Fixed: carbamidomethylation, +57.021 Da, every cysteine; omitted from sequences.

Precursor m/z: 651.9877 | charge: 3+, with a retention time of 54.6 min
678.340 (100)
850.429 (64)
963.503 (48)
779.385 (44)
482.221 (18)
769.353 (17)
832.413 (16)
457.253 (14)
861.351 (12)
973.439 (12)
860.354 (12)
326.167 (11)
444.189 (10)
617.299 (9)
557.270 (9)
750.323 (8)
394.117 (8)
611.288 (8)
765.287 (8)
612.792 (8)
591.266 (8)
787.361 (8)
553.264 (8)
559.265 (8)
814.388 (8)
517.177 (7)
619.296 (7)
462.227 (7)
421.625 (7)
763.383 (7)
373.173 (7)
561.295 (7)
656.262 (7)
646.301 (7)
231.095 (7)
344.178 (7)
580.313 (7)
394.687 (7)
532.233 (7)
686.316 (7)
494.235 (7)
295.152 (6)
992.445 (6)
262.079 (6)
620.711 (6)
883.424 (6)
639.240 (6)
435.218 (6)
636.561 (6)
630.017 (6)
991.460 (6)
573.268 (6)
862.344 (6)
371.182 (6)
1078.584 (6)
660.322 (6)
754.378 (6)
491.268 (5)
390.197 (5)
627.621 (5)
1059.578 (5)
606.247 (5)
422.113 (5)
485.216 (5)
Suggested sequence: TEIICCTLIATPVGYDK
Confidence: 0.99
Alternative assignments: none
PTMs: only the fixed ones
Theoretical neutral mass: 1952.9587 Da
Share of listed intensity explained: 56%
Bond coverage: 8 of 16
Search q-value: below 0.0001
Stretches of unproven order: T1-E2, I4-C5, C6-L8, P12-V13, G14-K17
What each peak is:
678.340 (100) y6
850.429 (64) y8
963.503 (48) y9
779.385 (44) y7
482.221 (18) y4
769.353 (17) ?
832.413 (16) y8-H2O
457.253 (14) ?
861.351 (12) b7-H2O 13C
973.439 (12) b8-H2O
860.354 (12) b7-H2O
326.167 (11) b3-H2O
444.189 (10) ?
617.299 (9) b5
557.270 (9) ?
750.323 (8) ?
394.117 (8) ?
611.288 (8) ?
765.287 (8) ?
612.792 (8) ?
591.266 (8) ?
787.361 (8) ?
553.264 (8) ?
559.265 (8) ?
814.388 (8) ?
517.177 (7) ?
619.296 (7) ?
462.227 (7) ?
421.625 (7) ?
763.383 (7) ?
373.173 (7) ?
561.295 (7) ?
656.262 (7) ?
646.301 (7) ?
231.095 (7) b2
344.178 (7) b3
580.313 (7) y11-H2O^2
394.687 (7) ?
532.233 (7) internal PVGYD
686.316 (7) ?
494.235 (7) ?
295.152 (6) ?
992.445 (6) ?
262.079 (6) ?
620.711 (6) ?
883.424 (6) ?
639.240 (6) ?
435.218 (6) ?
636.561 (6) ?
630.017 (6) ?
991.460 (6) b8
573.268 (6) ?
862.344 (6) ?
371.182 (6) ?
1078.584 (6) ?
660.322 (6) y6-H2O
754.378 (6) ?
491.268 (5) ?
390.197 (5) y7^2
627.621 (5) ?
1059.578 (5) y10-NH3
606.247 (5) ?
422.113 (5) internal CCT
485.216 (5) ?

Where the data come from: The sample: organism: Macaca fascicularis; material: sperm. Proteins were cut into peptides with trypsin. Instrument of acquisition: timsTOF Pro.